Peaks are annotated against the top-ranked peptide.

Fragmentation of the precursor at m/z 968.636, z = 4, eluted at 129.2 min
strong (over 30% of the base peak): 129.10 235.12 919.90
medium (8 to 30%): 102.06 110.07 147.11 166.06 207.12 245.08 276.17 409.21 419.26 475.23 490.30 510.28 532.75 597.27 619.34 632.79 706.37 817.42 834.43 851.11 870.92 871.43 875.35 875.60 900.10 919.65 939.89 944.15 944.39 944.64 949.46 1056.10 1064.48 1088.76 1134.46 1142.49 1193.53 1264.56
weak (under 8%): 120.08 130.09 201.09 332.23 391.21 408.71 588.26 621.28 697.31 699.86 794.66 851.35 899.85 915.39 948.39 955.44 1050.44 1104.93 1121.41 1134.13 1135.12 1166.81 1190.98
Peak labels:
  129.10 y1-H2O
  235.12 internal-PH
  1064.48 y10
  706.37 y7
  102.06 imm(E)
  276.17 b2
  490.30 y5
  1193.53 y11
  510.28 b4
  245.08 internal-ED
  949.46 y9
  419.26 y4
  1264.56 y12
  944.15 precursor-H3PO4++++
  632.79 y12++
  147.11 y1
  532.75 y10++
  207.12 internal-PH-CO
  597.27 y11++
  409.21 y8-NH3++
  834.43 y8
  900.10 y31++++ isotope
  475.23 y9++
  619.34 y6
  875.35 y16-NH3++
  110.07 imm(H)
  697.31 y13++
  120.08 imm(F)
  332.23 y3
  201.09 internal-EA
  1190.98 b20-H3PO4++
  1104.93 y20-H3PO4++
  699.86 b12++
  408.71 y8-H2O++
  588.26 y11-H2O++
  948.39 y17++
  130.09 y1-NH3
  899.85 y31++++
  1121.41 y29+++
Suggested sequence: FKPHPSNMMSKLS[Phospho]S[Phospho]EDEEEDEAEDDQSEASGKK - 55%; or FKPHPSNMMS[Phospho]KLSS[Phospho]EDEEEDEAEDDQSEASGKK - 20%; or FKPHPS[Phospho]NMMSKLSS[Phospho]EDEEEDEAEDDQSEASGKK - 10%
Same sequence; the site is what is uncertain.
Observed mass: 3870.515 Da

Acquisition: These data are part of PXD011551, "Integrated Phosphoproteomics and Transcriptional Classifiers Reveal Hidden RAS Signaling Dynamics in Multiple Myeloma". Derived from Homo sapiens. The sample: health: multiple myeloma; strain: MM.1S; extract: phosphopeptide enrichment (Fe3+-IMAC). The enzyme used for digestion was trypsin. MS/MS on Q Exactive Plus, fragmentation by HCD.